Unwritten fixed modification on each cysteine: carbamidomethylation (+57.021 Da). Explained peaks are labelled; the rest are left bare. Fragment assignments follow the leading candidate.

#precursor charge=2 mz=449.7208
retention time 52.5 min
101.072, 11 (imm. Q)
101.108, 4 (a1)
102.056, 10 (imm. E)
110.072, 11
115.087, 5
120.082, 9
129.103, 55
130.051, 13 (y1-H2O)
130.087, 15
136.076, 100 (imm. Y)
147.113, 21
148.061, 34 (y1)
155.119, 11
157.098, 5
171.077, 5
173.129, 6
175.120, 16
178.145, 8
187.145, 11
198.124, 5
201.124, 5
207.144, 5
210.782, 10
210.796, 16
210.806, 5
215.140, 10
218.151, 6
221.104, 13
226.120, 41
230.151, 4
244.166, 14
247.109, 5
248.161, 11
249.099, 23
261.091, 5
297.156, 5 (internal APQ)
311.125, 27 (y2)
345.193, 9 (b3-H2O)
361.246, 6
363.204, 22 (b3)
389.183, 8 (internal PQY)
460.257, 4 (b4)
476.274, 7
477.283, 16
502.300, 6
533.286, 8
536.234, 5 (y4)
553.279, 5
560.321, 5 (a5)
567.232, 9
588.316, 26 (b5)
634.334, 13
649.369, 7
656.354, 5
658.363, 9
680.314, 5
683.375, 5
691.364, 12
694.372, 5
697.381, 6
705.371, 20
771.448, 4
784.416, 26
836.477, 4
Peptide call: KYAPQYE
Est. probability: 0.95
Theoretical neutral mass: 897.4232 Da
Precursor mass error: +4.2 ppm
Bonds covered: 4 of 6
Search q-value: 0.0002

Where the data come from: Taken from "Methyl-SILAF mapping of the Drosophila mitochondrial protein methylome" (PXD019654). The sample under study is from Drosophila melanogaster. The peptides come from proteins digested with trypsin. Fragment ions were generated by HCD.